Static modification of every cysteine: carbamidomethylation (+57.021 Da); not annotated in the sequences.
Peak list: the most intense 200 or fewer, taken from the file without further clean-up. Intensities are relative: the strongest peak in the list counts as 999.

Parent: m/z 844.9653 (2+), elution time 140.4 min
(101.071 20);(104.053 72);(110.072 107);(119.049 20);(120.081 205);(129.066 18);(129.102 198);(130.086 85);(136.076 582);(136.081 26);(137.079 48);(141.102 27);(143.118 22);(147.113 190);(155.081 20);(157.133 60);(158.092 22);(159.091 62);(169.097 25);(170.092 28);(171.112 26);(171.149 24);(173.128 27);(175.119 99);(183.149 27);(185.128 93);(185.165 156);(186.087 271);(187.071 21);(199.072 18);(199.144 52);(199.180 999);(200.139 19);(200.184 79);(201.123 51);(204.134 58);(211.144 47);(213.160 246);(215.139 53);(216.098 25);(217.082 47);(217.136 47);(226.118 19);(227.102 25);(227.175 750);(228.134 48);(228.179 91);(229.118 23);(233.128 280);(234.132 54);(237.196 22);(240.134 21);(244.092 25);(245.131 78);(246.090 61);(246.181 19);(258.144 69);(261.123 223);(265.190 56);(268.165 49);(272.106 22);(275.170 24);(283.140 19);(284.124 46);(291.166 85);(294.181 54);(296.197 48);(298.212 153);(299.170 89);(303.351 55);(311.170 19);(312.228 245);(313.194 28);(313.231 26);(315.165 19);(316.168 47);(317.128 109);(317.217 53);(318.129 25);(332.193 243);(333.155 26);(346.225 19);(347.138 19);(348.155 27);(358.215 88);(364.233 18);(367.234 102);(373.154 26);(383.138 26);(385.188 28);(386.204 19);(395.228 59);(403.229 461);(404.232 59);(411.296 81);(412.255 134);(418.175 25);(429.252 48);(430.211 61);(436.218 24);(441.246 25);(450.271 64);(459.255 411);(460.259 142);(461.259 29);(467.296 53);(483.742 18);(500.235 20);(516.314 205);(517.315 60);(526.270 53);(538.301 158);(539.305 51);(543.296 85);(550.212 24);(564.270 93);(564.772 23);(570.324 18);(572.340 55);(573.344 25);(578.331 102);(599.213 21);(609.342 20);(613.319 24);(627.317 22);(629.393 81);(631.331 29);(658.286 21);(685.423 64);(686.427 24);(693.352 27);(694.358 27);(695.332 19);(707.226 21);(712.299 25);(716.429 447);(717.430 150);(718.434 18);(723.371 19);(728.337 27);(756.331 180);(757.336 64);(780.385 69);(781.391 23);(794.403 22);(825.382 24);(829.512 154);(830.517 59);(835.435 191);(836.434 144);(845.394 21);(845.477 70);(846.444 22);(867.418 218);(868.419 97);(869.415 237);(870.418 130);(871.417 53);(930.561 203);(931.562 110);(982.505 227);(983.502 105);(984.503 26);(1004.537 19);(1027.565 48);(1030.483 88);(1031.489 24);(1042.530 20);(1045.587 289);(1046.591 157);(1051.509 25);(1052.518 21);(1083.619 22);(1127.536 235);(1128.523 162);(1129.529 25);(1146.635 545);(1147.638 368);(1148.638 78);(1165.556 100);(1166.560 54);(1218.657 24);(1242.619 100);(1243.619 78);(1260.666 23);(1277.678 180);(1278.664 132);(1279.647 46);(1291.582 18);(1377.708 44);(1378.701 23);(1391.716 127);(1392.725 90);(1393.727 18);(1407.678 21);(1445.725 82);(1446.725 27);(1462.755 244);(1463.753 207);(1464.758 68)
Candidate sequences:
* LIANMTDTISLIAGQK (very high)
Mods: none | Monoisotopic mass: 1687.9179 Da | Matched intensity: 49% | Cleavages seen: 14 of 15 | Measured neutral mass: 1687.916 Da
Peak labels:
| m/z | ion |
|---|---|
| 147.113 | y1 |
| 275.170 | y2 |
| 332.193 | y3 |
| 403.229 | y4 |
| 516.314 | y5 |
| 629.393 | y6 |
| 716.429 | y7 |
| 829.512 | y8 |
| 930.561 | y9 |
| 1045.587 | y10 |
| 1146.635 | y11 |
| 1277.678 | y12 |
| 1391.716 | y13 |
| 1462.755 | y14 |
| 227.175 | b2 |
| 298.212 | b3 |
| 412.255 | b4 |
| 543.296 | b5 |
| 129.102 | y1-H2O |
| 130.086 | y1-NH3 |
| 258.144 | y2-NH3 |
| 315.165 | y3-NH3 |
| 386.204 | y4-NH3 |
| 1445.725 | y14-NH3 |
| 723.371 | y14-NH3^2 |
| 395.228 | b4-NH3 |
| 526.270 | b5-NH3 |
| 627.317 | b6-NH3 |
| 1042.530 | b10-H2O |
| 199.180 | a2 |
| 129.066 | int(AG) |
| 157.133 | int(IA-CO) |
| 158.092 | int(AN-CO) |
| 173.128 | int(IS-CO) |
| 185.128 | int(IA) |
| 186.087 | int(AN) |
| 199.072 | int(TD-H2O) |
| 201.123 | int(IS) |
| 215.139 | int(TI) |
| 217.082 | int(TD) |
| 246.090 | int(NM) |
| 299.170 | int(IAN) |
| 317.128 | int(ANM) |
| 318.129 | int(TDT) |
| 347.138 | int(NMT) |
| 418.175 | int(ANMT) |
| 430.211 | int(IANM) |
| 101.071 | imm. Q |
| 104.053 | imm. M |
| 200.184 | a2 isotope |
| 228.179 | b2 isotope |
| 404.232 | y4 isotope |
| 517.315 | y5 isotope |
| 717.430 | y7 isotope |
| 718.434 | y7 2nd isotope |
| 830.517 | y8 isotope |
| 931.562 | y9 isotope |
| 1046.591 | y10 isotope |
| 1147.638 | y11 isotope |
| 1148.638 | y11 2nd isotope |
| 1392.725 | y13 isotope |
| 1393.727 | y13 2nd isotope |
| 1446.725 | y14-NH3 isotope |
| 1463.753 | y14 isotope |
| 1464.758 | y14 2nd isotope |

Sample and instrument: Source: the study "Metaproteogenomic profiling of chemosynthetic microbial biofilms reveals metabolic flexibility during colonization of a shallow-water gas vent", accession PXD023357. The peptides result from digestion with trypsin.